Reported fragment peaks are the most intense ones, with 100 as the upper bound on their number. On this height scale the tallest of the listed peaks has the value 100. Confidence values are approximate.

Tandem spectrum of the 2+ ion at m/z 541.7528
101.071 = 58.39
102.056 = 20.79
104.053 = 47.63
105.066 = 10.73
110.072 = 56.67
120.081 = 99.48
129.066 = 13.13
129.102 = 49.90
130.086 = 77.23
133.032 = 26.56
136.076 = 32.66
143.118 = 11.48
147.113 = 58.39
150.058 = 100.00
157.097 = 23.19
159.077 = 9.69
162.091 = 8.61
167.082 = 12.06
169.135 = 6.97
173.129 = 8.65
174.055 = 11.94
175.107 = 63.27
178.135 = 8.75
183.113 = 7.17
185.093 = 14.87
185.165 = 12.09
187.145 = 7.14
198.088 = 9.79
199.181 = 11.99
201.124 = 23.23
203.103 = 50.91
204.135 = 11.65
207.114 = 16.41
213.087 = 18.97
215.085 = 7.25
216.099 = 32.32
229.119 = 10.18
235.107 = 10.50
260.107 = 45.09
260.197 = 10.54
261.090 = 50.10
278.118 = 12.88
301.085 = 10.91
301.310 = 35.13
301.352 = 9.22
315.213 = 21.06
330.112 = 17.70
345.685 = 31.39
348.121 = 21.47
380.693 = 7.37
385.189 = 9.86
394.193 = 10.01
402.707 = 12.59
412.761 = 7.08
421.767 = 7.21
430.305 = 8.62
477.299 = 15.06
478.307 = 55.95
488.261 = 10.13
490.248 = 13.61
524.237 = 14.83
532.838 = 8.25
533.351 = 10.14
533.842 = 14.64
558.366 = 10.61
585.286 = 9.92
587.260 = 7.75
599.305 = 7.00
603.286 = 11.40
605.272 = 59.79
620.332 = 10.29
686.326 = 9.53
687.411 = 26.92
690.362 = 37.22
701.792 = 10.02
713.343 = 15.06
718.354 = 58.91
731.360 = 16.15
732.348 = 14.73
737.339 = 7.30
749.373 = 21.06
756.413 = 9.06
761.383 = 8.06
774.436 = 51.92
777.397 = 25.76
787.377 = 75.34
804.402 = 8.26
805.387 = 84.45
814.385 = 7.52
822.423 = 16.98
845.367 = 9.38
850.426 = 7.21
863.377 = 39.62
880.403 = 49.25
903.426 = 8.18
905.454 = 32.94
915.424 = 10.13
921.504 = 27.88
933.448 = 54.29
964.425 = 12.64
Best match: TTMRDLSQM [99%]
PTMs: none | Chemical formula: C42H75N13O16S2 | Explained intensity: 43% | Protein match: Syntaxin-binding protein 1 (Stxbp1, O08599) | Residues: 322-330 | Species: Mus musculus | Specificity: one end was not made by the enzyme | Stretches of unproven order: M3-R4
Peak assignments:
m/z 101.07: immonium Q
m/z 104.05: immonium M
m/z 150.06: y1
m/z 175.11: a2
m/z 185.09: b2-18
m/z 203.10: b2
m/z 260.11: y2-18
m/z 261.09: y2-17
m/z 278.12: y2
m/z 348.12: y3-17
m/z 394.19: b7-18(2+)
m/z 490.25: b4
m/z 587.26: b5-18
m/z 605.27: b5
m/z 690.36: a6
m/z 718.35: b6
m/z 731.36: y6-18
m/z 777.40: a7
m/z 787.38: b7-18
m/z 805.39: b7
m/z 863.38: y7-17
m/z 880.40: y7
m/z 905.45: a8
m/z 933.45: b8
m/z 964.43: y8-17

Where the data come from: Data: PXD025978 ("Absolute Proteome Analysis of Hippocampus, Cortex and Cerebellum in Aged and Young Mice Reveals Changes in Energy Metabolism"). The biological material was derived from Mus musculus. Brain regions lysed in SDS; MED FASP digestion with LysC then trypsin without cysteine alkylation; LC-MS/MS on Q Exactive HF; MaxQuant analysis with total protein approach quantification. Sample conditions: strain: C57BL/10J; extract: SDS lysate, MED FASP LysC and trypsin digest. Digested with trypsin. Spectra were recorded on Q Exactive HF using HCD fragmentation.